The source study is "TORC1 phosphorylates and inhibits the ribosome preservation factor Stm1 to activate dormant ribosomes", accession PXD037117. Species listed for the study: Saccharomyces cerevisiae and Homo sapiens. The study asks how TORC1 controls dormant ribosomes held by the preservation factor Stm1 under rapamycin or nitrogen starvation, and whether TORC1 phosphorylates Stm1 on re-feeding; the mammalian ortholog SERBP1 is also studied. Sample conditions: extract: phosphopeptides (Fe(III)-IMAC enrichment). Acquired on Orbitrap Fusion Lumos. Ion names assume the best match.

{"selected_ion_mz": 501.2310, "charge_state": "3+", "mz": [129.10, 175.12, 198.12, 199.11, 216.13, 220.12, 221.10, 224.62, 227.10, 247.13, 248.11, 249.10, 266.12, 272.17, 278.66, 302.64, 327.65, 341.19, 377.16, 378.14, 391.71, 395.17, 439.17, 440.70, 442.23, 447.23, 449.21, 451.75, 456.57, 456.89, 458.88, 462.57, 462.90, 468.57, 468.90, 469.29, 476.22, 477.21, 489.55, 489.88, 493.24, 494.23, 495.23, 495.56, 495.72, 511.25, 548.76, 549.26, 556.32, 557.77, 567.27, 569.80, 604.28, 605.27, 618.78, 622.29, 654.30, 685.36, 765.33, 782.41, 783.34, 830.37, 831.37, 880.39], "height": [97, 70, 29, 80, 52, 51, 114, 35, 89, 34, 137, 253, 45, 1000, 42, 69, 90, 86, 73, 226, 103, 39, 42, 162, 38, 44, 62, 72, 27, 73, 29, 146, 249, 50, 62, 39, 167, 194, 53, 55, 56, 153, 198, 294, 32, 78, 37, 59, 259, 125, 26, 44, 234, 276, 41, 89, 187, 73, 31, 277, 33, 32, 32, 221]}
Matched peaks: y2+ 272.17 | precursor-NH3+++ 495.56 | y7-H3PO4+ 782.41 | b5-NH3+ 605.27 | y5-H3PO4+ 556.32 | b2-NH3+ 249.10 | b5-H2O+ 604.28 | b3-NH3+ 378.14 | y7+ 880.39 | precursor-H2O+++ 495.23 | b4-NH3+ 477.21 | y5+ 654.30 | b4-H2O+ 476.22 | y7++ 440.70 | b4+ 494.23 | b2-H2O+ 248.11 | y7-H3PO4++ 391.71 | y5++ 327.65 | b5+ 622.29 | internal-PE 227.10 | y3-H3PO4+ 341.19 | internal-PE-CO 199.11 | b3-H2O+ 377.16 | y6-H3PO4+ 685.36 | y1+ 175.12 | b5-H2O++ 302.64 | precursor-H3PO4+++ isotope 468.90 | y4-H2O+ 549.26 | internal-SK 216.13 | precursor-H3PO4+++ 468.57 | b2+ 266.12 | y10-H3PO4++ 569.80 | y5-H3PO4++ 278.66 | y3+ 439.17 | y10++ 618.78 | b3+ 395.17 | y4-H3PO4+ 469.29 | internal-PESK 442.23 | y6+ 783.34 | y8-H2O++ 495.72 | b7-H2O+ 830.37 | b7-NH3+ 831.37 | y6-H2O+ 765.33 | internal-SK-H2O 198.12 | y4+ 567.27
Candidate: QHEVQPESKS[Phospho]PR, 0.99
Formula: C59H97N20O24P; Calculated monoisotopic mass: 1500.6722 Da; Mass error: -0.7 ppm; Intensity explained: 80%; Backbone bonds with an ion: 10 of 11; Precursor neutral mass: 1500.671 Da